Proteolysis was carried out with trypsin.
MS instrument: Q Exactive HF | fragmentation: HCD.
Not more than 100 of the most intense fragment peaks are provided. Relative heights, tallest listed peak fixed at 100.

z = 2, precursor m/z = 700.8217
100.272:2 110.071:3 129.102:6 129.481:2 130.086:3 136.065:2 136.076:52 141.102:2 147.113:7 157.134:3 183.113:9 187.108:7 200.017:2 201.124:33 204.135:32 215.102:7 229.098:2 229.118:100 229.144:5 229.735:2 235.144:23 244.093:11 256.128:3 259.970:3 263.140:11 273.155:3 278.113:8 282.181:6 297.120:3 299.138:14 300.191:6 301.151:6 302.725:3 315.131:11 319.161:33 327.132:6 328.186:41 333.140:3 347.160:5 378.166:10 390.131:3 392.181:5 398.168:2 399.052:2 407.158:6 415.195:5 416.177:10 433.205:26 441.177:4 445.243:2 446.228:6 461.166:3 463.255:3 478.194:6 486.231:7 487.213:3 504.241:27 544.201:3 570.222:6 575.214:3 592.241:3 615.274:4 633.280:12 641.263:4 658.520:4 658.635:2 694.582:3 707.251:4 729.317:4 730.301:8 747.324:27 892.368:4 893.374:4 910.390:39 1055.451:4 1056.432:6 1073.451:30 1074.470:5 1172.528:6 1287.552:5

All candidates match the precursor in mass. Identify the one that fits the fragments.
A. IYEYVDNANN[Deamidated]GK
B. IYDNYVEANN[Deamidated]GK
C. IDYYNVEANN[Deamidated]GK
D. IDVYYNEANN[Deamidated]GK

The peptide is IDVYYNEANN[Deamidated]GK (D). How many b and y ions match? 6 for A, 8 for B, 10 for C and 13 for D.

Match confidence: 0.99
Assigned peaks: y1-H2O = 129.10; y1-NH3 = 130.09; Imm-Y = 136.08; y1 = 147.11; y2-NH3 = 187.11; a2 = 201.12; y2 = 204.14; internal DV = 215.10; b2 = 229.12; internal VY-CO = 235.14; internal NE = 244.09; internal VY = 263.14; internal YN = 278.11; internal NEA-H2O = 297.12; internal YY-CO = 299.14; a3 = 300.19; y3-H2O = 301.15; internal NEA = 315.13; y3 = 319.16; internal YY = 327.13; b3 = 328.19; internal DVY = 378.17; internal YNE = 407.16; y4-H2O = 415.20; y4-NH3 = 416.18; y4 = 433.21; internal YYN = 441.18; internal YNEA = 478.19; y5-NH3 = 487.21; y5 = 504.24; internal YYNE = 570.22; y6-H2O = 615.27; y6 = 633.28; y7-H2O = 729.32; y7-NH3 = 730.30; y7 = 747.32; y8 = 910.39; y9-H2O = 1055.45; y9-NH3 = 1056.43; y9 = 1073.45; y10 = 1172.53; y11 = 1287.55